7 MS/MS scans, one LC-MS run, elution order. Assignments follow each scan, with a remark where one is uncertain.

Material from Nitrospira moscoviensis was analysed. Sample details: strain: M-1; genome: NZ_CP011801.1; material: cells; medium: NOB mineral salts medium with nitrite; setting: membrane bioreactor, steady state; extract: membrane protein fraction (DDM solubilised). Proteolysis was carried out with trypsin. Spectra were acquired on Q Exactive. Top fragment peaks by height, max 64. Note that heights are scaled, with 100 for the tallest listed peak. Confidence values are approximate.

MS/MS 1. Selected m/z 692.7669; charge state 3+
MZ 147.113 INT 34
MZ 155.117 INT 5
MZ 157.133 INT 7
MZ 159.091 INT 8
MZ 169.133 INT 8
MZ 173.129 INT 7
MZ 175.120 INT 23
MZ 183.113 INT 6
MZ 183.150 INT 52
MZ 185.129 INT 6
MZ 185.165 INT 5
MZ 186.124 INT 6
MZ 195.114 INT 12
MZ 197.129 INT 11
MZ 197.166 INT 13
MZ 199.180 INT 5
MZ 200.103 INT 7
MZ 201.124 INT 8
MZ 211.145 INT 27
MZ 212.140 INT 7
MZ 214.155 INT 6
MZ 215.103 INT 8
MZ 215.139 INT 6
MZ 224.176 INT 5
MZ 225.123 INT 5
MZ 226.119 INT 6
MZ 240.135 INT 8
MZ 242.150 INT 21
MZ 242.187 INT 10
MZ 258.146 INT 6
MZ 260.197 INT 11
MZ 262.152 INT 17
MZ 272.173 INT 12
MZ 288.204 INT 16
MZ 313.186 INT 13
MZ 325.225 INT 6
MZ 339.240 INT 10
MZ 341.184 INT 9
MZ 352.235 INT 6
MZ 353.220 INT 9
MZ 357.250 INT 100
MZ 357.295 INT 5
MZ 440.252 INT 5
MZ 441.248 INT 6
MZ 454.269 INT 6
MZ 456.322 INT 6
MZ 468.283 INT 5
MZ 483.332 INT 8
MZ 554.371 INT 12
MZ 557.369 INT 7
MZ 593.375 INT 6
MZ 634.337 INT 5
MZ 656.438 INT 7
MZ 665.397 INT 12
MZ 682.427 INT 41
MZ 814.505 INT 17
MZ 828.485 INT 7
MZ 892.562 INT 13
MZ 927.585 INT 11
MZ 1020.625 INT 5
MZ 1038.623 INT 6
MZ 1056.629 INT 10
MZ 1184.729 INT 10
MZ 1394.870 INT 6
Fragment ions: y1 at 147.113 | internal-LA-CO at 157.133 | internal-VP-CO at 169.133 | internal-TV-CO at 173.129 | internal-TV-H2O at 183.113 | internal-PI-CO at 183.150 | internal-LA at 185.129 | internal-VP at 197.129 | internal-AQ at 200.103 | internal-TV at 201.124 | internal-PI at 211.145 | internal-IQ-CO at 214.155 | b2-H2O at 224.176 | internal-QP at 226.119 | internal-KE-H2O at 240.135 | internal-IQ at 242.150 | b2 at 242.187 | internal-KE at 258.146 | y2 at 260.197 | internal-QLA at 313.186 | y3-H2O at 339.240 | b3-H2O at 352.235 | b3-NH3 at 353.220 | y3 at 357.250 | internal-QLAQ at 441.248 | y4 at 456.322 | internal-PIKE at 468.283 | b4 at 483.332 | b5 at 554.371 | y5 at 557.369 | y6 at 656.438 | b6-NH3 at 665.397 | b6 at 682.427 | y8 at 814.505 | b8 at 892.562 | y9 at 927.585 | y10-H2O at 1038.623 | y10 at 1056.629 | y11 at 1184.729 | y13 at 1394.870
Possible sequences:
- KIQLAQPIKELGTVTVPIK	confident, 99%
Mods: none
Molecular formula: C96H170N24O26
Mass error: +3.4 ppm
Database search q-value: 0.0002
Species: Nitrospira moscoviensis
Residues the ladder does not order: K1-I2, Q3-L4, P7-I8, G12-T13

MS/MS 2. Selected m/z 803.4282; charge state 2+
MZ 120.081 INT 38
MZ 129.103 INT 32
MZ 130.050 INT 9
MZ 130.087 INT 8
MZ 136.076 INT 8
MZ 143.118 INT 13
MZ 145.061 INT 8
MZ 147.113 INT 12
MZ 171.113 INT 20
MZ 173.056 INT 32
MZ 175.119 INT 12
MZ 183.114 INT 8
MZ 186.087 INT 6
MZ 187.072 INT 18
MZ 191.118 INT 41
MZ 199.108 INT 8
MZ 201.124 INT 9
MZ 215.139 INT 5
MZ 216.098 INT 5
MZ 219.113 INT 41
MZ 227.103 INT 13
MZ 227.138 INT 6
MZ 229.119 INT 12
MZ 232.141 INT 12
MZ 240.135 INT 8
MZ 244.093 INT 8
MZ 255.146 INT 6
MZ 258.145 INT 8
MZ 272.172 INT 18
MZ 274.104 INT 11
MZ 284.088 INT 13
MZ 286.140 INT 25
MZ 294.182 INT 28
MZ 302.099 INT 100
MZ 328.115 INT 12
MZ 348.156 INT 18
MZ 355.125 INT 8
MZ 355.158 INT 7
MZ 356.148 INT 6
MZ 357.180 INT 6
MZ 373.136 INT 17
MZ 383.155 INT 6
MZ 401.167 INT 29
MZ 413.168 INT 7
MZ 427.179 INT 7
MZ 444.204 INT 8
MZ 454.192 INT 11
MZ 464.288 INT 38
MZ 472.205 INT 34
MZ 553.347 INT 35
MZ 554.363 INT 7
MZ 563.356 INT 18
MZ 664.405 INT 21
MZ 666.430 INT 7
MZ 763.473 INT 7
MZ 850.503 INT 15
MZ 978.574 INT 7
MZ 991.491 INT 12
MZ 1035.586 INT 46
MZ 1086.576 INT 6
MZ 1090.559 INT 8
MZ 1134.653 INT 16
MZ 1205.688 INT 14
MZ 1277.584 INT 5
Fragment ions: Imm-F at 120.081 | y1-H2O at 129.103 | y1-NH3 at 130.087 | internal-VA-CO at 143.118 | a2 at 145.061 | y1 at 147.113 | internal-VA at 171.113 | b2 at 173.056 | internal-VT-H2O at 183.114 | internal-GQ at 186.087 | internal-GE at 187.072 | internal-VT at 201.124 | internal-QS at 216.098 | internal-EV at 229.119 | internal-TVG-H2O at 240.135 | internal-TVG at 258.145 | a3 at 274.104 | b3-H2O at 284.088 | internal-GEV at 286.140 | y2 at 294.182 | b3 at 302.099 | internal-GEVA at 357.180 | b4-H2O at 383.155 | b4 at 401.167 | b5-H2O at 454.192 | y4 at 464.288 | b5 at 472.205 | y5 at 563.356 | y6 at 664.405 | y7 at 763.473 | y8 at 850.503 | y10 at 1035.586 | y11 at 1134.653 | y12 at 1205.688
Possible sequences:
- DGEVAVGQSVTVGIFK	confident, 99%
Mods: none
Molecular formula: C71H116N18O24
Mass error: +0.5 ppm
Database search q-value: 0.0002
Species: Nitrospira moscoviensis
Residues the ladder does not order: D1-G2, G7-Q8, G13-I14

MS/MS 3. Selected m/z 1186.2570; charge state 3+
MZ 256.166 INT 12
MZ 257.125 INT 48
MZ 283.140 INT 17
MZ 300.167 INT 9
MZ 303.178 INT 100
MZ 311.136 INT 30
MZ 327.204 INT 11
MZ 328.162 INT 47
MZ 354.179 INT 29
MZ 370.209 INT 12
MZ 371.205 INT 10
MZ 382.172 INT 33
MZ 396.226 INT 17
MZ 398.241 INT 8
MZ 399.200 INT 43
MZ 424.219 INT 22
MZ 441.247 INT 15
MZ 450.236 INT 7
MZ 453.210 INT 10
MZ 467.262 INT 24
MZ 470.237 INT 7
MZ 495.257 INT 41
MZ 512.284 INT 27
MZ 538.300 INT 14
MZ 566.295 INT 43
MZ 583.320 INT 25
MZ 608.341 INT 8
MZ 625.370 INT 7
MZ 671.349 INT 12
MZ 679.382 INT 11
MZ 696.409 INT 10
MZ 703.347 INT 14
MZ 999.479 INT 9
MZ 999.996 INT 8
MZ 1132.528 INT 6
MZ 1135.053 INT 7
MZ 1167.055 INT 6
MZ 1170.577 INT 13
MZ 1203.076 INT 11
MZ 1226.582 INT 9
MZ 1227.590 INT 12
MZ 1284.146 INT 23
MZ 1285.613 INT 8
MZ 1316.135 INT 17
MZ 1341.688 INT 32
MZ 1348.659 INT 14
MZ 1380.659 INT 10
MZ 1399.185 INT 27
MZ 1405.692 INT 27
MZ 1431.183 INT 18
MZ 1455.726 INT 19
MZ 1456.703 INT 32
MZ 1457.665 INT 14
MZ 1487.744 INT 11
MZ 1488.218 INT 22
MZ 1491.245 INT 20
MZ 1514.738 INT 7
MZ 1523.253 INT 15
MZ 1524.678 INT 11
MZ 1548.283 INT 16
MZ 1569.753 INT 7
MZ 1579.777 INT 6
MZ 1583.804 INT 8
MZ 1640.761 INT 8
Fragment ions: internal-AAL at 256.166 | b3 at 257.125 | a4 at 300.167 | y3 at 303.178 | b4-NH3 at 311.136 | internal-AALA at 327.204 | b4 at 328.162 | internal-NAAL at 370.209 | a5 at 371.205 | b5-NH3 at 382.172 | b5 at 399.200 | internal-DTRP at 470.237 | b6-NH3 at 495.257 | b6 at 512.284 | b7-NH3 at 566.295 | b7 at 583.320 | y13-CH4SO²⁺ at 671.349 | b8-NH3 at 679.382 | b8 at 696.409 | y13²⁺ at 703.347 | y22-CH4SO²⁺ at 1135.053 | y22²⁺ at 1167.055 | y26²⁺ at 1316.135 | y13-CH4SO at 1341.688 | y27-CH4SO²⁺ at 1348.659 | y27²⁺ at 1380.659 | y28-CH4SO²⁺ at 1399.185 | y13 at 1405.692 | y28²⁺ at 1431.183 | y30-CH4SO²⁺ at 1491.245 | y30-NH3²⁺ at 1514.738 | y30²⁺ at 1523.253 | y31²⁺ at 1579.777
Possible sequences:
- AANAALALTEGGLAAAEIHGYADTRPVM(ox)ANTTDAGR	fairly confident, 90%
Mods: oxidation on M28
Molecular formula: C149H242N46O53S
Mass error: +3.2 ppm
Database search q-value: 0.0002
Species: Nitrospira moscoviensis
Residues the ladder does not order: A1-N3, G11-A14, A15-D23, T24-D33, A34-R36

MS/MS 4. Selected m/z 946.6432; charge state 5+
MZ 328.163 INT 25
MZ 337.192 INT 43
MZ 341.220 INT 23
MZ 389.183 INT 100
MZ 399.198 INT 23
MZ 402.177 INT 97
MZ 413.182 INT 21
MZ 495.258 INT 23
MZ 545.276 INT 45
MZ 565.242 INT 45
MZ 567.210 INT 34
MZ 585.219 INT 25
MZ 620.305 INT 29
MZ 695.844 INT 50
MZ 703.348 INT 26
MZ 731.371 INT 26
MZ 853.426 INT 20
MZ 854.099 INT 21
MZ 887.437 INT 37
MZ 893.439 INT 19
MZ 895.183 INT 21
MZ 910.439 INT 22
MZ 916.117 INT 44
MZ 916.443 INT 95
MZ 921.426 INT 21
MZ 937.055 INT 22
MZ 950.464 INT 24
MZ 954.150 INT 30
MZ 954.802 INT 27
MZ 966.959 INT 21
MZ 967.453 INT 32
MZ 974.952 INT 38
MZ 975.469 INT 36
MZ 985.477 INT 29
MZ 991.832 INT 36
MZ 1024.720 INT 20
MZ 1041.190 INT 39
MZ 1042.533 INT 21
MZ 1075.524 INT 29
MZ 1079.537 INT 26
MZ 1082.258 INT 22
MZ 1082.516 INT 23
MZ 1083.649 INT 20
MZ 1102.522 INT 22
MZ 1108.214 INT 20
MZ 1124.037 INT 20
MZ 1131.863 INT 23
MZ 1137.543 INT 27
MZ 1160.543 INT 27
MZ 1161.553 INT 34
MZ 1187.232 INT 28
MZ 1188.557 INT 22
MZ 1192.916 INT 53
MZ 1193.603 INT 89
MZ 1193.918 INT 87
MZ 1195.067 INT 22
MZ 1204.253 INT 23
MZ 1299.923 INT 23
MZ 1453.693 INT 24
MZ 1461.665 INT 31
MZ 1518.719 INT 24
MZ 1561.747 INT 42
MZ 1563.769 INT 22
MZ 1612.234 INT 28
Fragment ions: -
Possible sequences: unknown

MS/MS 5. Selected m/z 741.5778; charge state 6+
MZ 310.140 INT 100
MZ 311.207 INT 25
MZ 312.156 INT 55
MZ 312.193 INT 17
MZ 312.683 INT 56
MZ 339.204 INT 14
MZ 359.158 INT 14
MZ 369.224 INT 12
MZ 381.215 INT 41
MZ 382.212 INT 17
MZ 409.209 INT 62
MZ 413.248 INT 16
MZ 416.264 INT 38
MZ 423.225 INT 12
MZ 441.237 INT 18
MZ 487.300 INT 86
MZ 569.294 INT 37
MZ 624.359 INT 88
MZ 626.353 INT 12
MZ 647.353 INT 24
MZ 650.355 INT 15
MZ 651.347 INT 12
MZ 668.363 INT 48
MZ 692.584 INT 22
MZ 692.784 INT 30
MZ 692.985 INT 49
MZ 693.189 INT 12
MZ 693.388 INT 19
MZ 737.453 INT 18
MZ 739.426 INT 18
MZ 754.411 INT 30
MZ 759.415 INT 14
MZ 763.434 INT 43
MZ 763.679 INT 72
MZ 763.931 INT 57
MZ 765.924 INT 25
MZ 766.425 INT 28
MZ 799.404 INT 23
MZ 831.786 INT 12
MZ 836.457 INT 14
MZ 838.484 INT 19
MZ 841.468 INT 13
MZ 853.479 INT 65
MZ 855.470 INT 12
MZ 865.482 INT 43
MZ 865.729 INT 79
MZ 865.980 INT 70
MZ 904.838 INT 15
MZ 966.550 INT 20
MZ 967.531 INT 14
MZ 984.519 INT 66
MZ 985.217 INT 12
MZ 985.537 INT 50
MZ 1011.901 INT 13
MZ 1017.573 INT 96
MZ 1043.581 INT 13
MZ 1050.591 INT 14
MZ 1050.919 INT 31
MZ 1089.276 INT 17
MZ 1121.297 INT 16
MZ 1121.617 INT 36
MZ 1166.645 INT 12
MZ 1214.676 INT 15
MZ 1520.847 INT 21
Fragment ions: -
Possible sequences: unidentified

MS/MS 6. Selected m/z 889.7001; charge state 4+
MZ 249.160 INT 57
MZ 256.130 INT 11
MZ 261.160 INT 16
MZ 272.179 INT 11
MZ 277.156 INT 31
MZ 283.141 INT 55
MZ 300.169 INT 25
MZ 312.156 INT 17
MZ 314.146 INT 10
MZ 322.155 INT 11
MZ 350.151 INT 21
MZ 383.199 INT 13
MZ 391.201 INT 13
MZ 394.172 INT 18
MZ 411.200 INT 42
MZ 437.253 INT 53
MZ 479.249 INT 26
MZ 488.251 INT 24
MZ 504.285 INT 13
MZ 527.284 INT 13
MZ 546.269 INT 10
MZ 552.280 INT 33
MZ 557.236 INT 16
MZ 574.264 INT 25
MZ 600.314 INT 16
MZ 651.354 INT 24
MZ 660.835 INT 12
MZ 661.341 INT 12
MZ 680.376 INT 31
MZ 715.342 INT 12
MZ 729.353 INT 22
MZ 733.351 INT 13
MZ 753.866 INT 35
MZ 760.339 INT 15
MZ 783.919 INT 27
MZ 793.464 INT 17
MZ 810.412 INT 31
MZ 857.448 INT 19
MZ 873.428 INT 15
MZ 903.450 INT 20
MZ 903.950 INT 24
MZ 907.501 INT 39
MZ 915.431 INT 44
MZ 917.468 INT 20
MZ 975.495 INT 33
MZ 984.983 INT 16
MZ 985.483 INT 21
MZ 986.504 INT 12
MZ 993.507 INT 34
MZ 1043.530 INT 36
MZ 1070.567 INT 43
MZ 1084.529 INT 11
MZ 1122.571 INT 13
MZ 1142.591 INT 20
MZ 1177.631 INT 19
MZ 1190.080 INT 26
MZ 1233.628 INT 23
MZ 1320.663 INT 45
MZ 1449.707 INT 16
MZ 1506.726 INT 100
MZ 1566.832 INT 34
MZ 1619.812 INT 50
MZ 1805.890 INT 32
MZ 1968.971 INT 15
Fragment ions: internal-PGT at 256.130 | b2 at 261.160 | internal-APN at 283.141 | internal-NAQ at 314.146 | internal-YW-CO at 322.155 | internal-YW at 350.151 | internal-KDF at 391.201 | internal-PNAQ at 411.200 | y3 at 437.253 | b9-H2O²⁺ at 488.251 | b4 at 504.285 | internal-PGTSLA at 527.284 | y4 at 552.280 | internal-PNAQY at 574.264 | b5 at 651.354 | y10²⁺ at 660.835 | y10²⁺ 13C at 661.341 | y5 at 680.376 | y12²⁺ at 753.866 | internal-PNAQYW at 760.339 | y6 at 793.464 | y13²⁺ at 810.412 | y14²⁺ at 903.450 | y14²⁺ 13C at 903.950 | y7 at 907.501 | b9-H2O at 975.495 | y15²⁺ at 984.983 | y15²⁺ 13C at 985.483 | b9 at 993.507 | y8 at 1070.567 | y17²⁺ at 1084.529 | b11 at 1177.631 | y19²⁺ at 1190.080 | y9 at 1233.628 | y10 at 1320.663 | y11 at 1449.707 | y12 at 1506.726 | y13 at 1619.812 | y14 at 1805.890 | y15 at 1968.971
Possible sequences:
- FIKDFPGTSLAPNAQYWLGESYYNLKDYVR	confident, 99%
Mods: none
Molecular formula: C168H239N39O47
Mass error: +5.7 ppm
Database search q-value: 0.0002
Species: Nitrospira moscoviensis
Residues the ladder does not order: F1-I2, K3-D4, P6-S9, L10-A11, P12-N13, A14-Q15, Y28-R30

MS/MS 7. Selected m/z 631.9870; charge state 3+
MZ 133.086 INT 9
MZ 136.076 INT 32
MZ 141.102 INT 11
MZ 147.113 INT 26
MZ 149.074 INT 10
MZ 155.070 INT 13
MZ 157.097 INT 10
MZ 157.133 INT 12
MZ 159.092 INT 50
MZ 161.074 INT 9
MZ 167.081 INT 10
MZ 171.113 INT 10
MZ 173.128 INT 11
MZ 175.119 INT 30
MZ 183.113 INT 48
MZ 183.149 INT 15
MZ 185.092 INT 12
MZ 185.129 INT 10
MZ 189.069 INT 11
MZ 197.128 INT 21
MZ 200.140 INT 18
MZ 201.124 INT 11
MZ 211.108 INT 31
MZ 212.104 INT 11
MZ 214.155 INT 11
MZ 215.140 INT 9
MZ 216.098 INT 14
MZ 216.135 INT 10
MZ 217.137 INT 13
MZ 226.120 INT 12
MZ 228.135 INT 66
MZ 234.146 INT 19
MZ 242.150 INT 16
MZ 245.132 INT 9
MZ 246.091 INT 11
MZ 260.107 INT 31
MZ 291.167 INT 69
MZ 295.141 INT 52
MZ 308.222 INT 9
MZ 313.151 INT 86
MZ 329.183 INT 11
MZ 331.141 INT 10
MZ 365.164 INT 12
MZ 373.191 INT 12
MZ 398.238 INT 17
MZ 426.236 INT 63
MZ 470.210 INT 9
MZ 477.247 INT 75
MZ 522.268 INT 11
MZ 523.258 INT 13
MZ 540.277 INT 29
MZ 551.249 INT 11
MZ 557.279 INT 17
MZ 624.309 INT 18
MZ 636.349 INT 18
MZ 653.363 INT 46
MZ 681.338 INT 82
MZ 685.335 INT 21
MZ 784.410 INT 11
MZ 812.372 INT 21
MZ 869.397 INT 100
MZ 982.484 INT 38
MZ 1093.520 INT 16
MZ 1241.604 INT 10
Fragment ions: y1 at 147.113 | internal-PS-CO at 157.097 | Imm-W at 159.092 | internal-GM-CO at 161.074 | internal-PS-H2O at 167.081 | internal-LG at 171.113 | internal-PS at 185.092 | internal-GM at 189.069 | a2 at 200.140 | b2-NH3 at 211.108 | internal-NP at 212.104 | internal-QI-CO at 214.155 | internal-SQ at 216.098 | y2-H2O at 216.135 | internal-IM-CO at 217.137 | b2 at 228.135 | y2 at 234.146 | internal-QI at 242.150 | internal-IM at 245.132 | internal-GMG at 246.091 | internal-MQ at 260.107 | y3 at 291.167 | internal-PSQ-H2O at 295.141 | internal-PSQ at 313.151 | internal-SQI at 329.183 | internal-WGS at 331.141 | internal-QIM at 373.191 | internal-PSQI at 426.236 | y4 at 477.247 | b5-H2O at 522.268 | b5-NH3 at 523.258 | b5 at 540.277 | internal-PSQIM at 557.279 | y5 at 624.309 | b6 at 653.363 | y6 at 681.338 | internal-PSQIMQ at 685.335 | b7 at 784.410 | y7 at 812.372 | y8 at 869.397 | y9 at 982.484 | y10-NH3 at 1093.520
Possible sequences:
- LNPSQIMQLGMGFWGSK	confident, 99%
Mods: none
Molecular formula: C85H132N22O23S2
Mass error: +6.0 ppm
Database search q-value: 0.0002
Species: Nitrospira moscoviensis
Residues the ladder does not order: L1-N2, P3-Q5